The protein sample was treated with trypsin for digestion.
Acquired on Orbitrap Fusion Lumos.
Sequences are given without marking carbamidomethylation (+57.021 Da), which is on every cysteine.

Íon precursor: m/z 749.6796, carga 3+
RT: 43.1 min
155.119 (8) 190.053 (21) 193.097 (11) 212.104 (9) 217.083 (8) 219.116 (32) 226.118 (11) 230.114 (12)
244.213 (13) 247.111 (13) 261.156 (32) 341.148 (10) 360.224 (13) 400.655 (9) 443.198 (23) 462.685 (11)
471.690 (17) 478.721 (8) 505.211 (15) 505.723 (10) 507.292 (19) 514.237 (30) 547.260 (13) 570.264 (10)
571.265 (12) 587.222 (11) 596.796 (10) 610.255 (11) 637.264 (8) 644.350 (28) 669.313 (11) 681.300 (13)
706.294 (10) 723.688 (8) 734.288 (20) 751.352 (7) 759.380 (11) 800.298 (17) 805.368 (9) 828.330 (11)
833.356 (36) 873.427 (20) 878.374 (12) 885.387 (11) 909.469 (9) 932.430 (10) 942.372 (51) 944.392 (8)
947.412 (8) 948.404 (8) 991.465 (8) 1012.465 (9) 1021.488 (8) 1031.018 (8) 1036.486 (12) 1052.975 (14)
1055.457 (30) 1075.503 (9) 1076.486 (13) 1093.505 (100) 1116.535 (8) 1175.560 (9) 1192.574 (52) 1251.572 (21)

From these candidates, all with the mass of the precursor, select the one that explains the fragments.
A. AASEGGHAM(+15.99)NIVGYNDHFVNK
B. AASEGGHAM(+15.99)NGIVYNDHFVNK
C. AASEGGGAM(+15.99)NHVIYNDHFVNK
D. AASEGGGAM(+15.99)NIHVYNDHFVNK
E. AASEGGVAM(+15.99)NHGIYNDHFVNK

It's A: AASEGGHAM(+15.99)NIVGYNDHFVNK. Looking at matched b and y ions, we get 20 for A, 16 for B, 10 for C, 10 for D and 10 for E.

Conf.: 99%
Peak assignments:
ion	m/z
b3-18	212.104
int. SE	217.083
b3	230.114
y2	261.156
b8^2+	341.148
y3	360.224
b10-18^2+	462.685
b10^2+	471.690
y4	507.292
y9^2+	547.260
y10^2+	596.796
b7	610.255
y5	644.350
b8	681.300
y6	759.380
b9	828.330
y7	873.427
b10-64	878.374
b10	942.372
b11-64	991.465
y8	1036.486
y19^2+	1052.975
b11	1055.457
y9-18	1075.503
y9-17	1076.486
y9	1093.505
y10	1192.574